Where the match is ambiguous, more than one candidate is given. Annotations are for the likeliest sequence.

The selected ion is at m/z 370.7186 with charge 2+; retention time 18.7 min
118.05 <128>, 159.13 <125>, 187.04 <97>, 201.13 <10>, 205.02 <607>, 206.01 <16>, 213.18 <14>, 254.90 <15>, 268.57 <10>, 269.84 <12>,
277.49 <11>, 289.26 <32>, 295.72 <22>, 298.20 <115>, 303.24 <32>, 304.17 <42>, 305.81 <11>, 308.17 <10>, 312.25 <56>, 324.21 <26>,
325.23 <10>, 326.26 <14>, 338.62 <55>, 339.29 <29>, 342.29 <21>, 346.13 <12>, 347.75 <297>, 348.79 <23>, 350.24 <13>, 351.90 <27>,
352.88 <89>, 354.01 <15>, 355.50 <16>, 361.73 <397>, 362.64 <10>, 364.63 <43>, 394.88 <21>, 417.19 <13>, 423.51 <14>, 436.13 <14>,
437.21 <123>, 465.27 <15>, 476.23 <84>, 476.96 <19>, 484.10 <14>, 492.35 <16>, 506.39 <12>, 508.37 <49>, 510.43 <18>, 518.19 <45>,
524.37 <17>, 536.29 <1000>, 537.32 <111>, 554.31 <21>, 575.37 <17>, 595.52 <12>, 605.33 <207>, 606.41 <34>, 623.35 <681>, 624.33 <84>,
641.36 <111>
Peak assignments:
- 118.05: y1
- 159.13: a2
- 187.04: b2
- 205.02: y2
- 304.17: y3
- 324.21: b3
- 361.73: prec-H2O++
- 437.21: b4
- 508.37: a5
- 518.19: b5-H2O
- 536.29: b5
- 537.32: b5 isotope
- 554.31: y5
- 605.33: b6-H2O
- 606.41: b6-H2O isotope
- 623.35: b6
- 624.33: b6 isotope
- 641.36: y6
Possible sequences: {"VSHLVSV": "very strong, 99%"}
Mods: none; Chemical formula: C33H57N9O10; Share of listed intensity explained: 75%; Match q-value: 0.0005; Protein: Large ribosomal subunit protein uL30 (rpmD, P19947); Observed mass: 739.423 Da; Stretches of unproven order: none

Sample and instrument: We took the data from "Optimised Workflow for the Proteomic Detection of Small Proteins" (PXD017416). Source organism: Bacillus subtilis subsp. subtilis str. 168. Conditions of this sample: strain: 168 trp+; material: cells (intracellular proteins); extract: Lys-C digest; method: LTQ Orbitrap Elite, CID. Fragmentation | CID. The fragment scans are low resolution (about ±0.5 m/z).